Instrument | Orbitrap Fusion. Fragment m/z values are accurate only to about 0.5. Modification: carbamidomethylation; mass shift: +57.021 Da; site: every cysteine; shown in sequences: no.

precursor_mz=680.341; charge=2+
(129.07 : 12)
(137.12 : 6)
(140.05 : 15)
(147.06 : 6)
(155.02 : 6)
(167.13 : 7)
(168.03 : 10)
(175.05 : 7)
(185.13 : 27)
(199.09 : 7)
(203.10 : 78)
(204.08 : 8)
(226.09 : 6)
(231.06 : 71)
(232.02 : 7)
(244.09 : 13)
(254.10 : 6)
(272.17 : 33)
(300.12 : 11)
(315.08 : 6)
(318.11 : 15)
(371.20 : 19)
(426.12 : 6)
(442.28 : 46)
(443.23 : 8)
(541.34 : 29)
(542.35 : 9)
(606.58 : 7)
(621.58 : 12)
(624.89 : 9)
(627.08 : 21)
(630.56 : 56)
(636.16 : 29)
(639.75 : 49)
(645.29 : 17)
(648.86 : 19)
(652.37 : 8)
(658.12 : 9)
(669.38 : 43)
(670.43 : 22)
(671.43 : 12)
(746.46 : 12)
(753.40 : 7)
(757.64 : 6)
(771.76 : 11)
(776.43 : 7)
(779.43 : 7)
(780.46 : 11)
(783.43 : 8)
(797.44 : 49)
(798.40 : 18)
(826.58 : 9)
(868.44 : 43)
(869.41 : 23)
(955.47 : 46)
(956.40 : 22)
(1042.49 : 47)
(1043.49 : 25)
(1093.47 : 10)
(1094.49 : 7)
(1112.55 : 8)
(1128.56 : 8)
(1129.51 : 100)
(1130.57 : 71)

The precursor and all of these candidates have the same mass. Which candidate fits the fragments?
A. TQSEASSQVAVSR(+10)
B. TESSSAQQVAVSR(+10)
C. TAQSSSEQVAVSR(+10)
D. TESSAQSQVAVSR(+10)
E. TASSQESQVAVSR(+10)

It is B, TESSSAQQVAVSR(+10). Matched fragment ions of the b and y series: 8 for A, 13 for B, 8 for C, 11 for D and 7 for E.

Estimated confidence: near certain, 99%
Annotation:
y1-H2O: 167.13
y1-NH3: 168.03
y1: 185.13
a2: 203.10
b2: 231.06
y2-H2O: 254.10
y2: 272.17
b3-H2O: 300.12
b3: 318.11
y3: 371.20
y4: 442.28
y4 iso1: 443.23
y5: 541.34
y5 iso1: 542.35
y6-NH3: 652.37
y6: 669.38
y6 iso1: 670.43
y7-H2O: 779.43
y7-NH3: 780.46
y7: 797.44
y7 iso1: 798.40
y8: 868.44
y8 iso1: 869.41
y9: 955.47
y9 iso1: 956.40
y10: 1042.49
y10 iso1: 1043.49
y11-NH3: 1112.55
y11: 1129.51
y11 iso1: 1130.57